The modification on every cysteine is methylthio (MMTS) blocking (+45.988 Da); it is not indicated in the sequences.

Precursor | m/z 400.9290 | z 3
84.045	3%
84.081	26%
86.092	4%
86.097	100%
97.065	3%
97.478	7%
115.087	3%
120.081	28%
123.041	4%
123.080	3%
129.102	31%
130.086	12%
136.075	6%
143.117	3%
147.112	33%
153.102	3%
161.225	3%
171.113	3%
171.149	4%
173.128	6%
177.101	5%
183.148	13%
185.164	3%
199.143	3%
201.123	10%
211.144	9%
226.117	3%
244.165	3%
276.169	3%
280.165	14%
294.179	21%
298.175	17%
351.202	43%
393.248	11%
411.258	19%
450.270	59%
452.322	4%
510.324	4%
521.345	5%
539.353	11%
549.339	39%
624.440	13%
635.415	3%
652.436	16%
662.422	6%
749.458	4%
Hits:
1. KIPISLVVGFK, confident
Modified residues: none
Molecular formula: C59H101N13O13
Monoisotopic mass: 1199.7642 Da
Precursor mass error: +0.8 ppm
Explained intensity: 89%
Cleavages seen: 7 of 10
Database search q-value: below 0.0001
Organism: Saccharomyces cerevisiae
Precursor neutral mass: 1199.765 Da
Order not fixed by the main ion series: K1-I4
Annotated peaks:
mz,ion
84.081,immonium K-NH3
86.097,immonium L/I
120.081,immonium F
129.102,y1-H2O
130.086,y1-NH3
147.112,y1
171.149,internal VV-CO
173.128,internal IS-CO
183.148,internal IP-CO
199.143,internal VV
201.123,internal IS
211.144,internal IP
276.169,y2-H2O
280.165,internal PIS-H2O
294.179,y2
298.175,internal PIS
351.202,y3
411.258,internal IPIS
450.270,y4
452.322,b4
510.324,internal PISLV
521.345,b5-H2O
539.353,b5
549.339,y5
624.440,a6
635.415,b6-NH3
652.436,b6
662.422,y6
749.458,y7

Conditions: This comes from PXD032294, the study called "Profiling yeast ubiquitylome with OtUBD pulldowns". This sample is of Saccharomyces cerevisiae origin. Sample details: material: whole cell lysate, affinity pulldown eluate; medium: YPD; time: mid-exponential phase. Protease for the digest: trypsin. Measured on Q Exactive.